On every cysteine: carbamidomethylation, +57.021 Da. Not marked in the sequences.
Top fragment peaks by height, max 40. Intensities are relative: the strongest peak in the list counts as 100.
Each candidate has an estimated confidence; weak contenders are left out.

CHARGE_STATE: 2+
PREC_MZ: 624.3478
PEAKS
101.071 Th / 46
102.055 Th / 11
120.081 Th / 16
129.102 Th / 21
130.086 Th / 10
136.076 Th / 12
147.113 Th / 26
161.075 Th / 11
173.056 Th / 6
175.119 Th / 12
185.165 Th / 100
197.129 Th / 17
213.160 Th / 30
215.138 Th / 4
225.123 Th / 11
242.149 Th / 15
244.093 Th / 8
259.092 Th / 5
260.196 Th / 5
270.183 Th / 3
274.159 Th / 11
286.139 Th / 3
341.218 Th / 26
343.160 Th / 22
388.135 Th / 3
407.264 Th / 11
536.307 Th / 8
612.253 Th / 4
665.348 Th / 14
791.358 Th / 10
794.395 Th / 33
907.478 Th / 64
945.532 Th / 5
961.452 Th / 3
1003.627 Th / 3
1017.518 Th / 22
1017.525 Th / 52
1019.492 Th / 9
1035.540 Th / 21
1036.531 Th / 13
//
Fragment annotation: y1 at 147.113; y2 at 260.196; y3 at 407.264; y4 at 536.307; y5 at 665.348; y6 at 794.395; y7 at 907.478; y8 at 1035.540; b2 at 213.160; b3 at 341.218; y1-18 at 129.102; y1-17 at 130.086; y8-18 at 1017.525; a2 at 185.165; int(LQ) at 242.149; int(EE) at 259.092; int(EEE) at 388.135; immonium Q at 101.071; immonium E at 102.055; immonium F at 120.081
Call: VLQLEEEFIK - near certain
PTMs: none
Formula: C58H94N12O18
Calculated mass: 1246.6809 Da
Bond coverage: 8 of 9
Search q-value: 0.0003
Observed mass: 1246.681 Da
Order not shown by the fragments: V1-L2

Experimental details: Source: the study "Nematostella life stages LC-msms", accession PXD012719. Sample from Nematostella vectensis. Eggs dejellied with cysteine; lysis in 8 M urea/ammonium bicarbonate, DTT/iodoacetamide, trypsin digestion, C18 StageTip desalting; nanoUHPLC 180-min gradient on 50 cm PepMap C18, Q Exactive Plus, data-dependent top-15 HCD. Digestion protease: trypsin. Fragment peaks have been charge-reduced to 1+ wherever their charge could be determined.